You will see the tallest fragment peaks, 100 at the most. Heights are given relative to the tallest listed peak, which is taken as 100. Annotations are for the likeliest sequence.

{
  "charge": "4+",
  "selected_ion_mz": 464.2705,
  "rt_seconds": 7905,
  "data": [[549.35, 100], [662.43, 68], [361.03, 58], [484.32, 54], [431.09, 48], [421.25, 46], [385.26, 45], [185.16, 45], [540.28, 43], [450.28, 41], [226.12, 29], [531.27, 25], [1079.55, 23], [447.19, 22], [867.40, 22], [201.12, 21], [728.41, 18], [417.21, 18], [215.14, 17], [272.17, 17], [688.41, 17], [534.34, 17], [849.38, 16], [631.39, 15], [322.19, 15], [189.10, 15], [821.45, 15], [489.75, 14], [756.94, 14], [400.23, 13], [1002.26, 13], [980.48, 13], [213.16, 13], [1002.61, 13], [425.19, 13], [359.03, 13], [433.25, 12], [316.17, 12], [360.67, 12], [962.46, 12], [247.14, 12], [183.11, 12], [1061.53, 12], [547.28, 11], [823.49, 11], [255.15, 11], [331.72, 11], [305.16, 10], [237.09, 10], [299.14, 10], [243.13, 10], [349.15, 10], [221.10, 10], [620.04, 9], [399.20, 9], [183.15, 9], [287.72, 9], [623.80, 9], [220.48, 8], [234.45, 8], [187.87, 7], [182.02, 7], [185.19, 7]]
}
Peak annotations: 450.28: y3, 549.35: y4, 662.43: y5, 331.72: y5++, 688.41: y11++, 756.94: y12++, 821.45: y13++, 213.16: b2, 489.75: b8++, 1079.55: b9, 540.28: b9++, 433.25: y3-NH3, 1061.53: b9-H2O, 531.27: b9-H2O++, 185.16: a2
What it could be:
  VLEHVRDETIIVFRK	99%
Monoisotopic mass: 1853.0523 Da; Error: +0.3 ppm; Intensity explained: 36%; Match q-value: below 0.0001; Taxon: Chlorobaculum tepidum; Order not fixed by the main ion series: V1-L2, V5-E8, F13-K15

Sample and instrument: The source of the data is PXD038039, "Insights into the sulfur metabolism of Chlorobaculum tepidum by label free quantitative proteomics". Organism: Chlorobaculum tepidum TLS. The sample: material: whole cell lysate; time: 20 hours post incubation. Digest: trypsin. Which fragmentation method? HCD.